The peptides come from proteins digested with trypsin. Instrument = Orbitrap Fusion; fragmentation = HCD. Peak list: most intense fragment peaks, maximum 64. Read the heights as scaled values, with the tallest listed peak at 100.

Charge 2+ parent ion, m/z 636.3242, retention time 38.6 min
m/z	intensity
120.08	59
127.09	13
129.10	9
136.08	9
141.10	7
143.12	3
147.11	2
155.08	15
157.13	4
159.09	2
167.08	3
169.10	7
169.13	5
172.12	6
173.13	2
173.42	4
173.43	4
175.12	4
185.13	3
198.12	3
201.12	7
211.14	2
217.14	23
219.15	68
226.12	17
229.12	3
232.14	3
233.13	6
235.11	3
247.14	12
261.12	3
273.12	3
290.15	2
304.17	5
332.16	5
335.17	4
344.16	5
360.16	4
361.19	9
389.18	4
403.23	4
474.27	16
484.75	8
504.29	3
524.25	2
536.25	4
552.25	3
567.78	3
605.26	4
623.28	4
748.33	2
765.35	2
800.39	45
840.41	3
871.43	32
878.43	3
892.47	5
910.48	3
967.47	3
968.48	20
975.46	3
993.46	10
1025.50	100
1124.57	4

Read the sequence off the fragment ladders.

For the precursor at m/z 636.3242 in charge state 2+, the neutral mass is 1270.634 Da.

y series from the C-terminal end, starting value H2O + H+ (19.018):
y2 290.15: +271.13 = a gap, perhaps D + R
y3 403.23: +113.08 = L/I
y4 474.27: +71.04 = A
y6 800.39: +326.12 = a mass that would fit Y + Y
y7 871.43: +71.04 = A
y8 968.48: +97.05 = P
y9 1025.50: +57.02 = G
y10 1124.57: +99.07 = V
From the last y ion to the whole peptide (MH+): 147.07 = F

Stepping through the b ions from the N-terminus, beginning from a proton (1.007):
b2 247.14: +246.13 = a gap, perhaps F + V
b3 304.17: +57.03 = G

The steps fix FVGPA<326.12>AL<271.13>, where a mass stands for residues that they leave open. I and L are not distinguished.

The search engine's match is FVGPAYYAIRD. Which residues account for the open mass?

YY accounts for the 326.12 gap (calc. 326.127).
RD accounts for the 271.13 gap (calc. 271.128).
The whole peptide comes to 1270.635 Da, against 1270.634 measured.

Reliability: near certain
Annotated peaks:
120.08	imm(F)
127.09	GP-CO internal
136.08	imm(Y)
141.10	PA-CO internal
155.08	GP internal
157.13	AI-CO internal
169.10	PA internal
185.13	AI internal
219.15	a2
226.12	GPA internal
235.11	AY internal
247.14	b2
273.12	y2-NH3
290.15	y2
304.17	b3
332.16	PAY internal
389.18	GPAY internal
403.23	y3
474.27	y4
484.75	y8++
504.29	YAIR internal
800.39	y6
871.43	y7
968.48	y8
1025.50	y9
1124.57	y10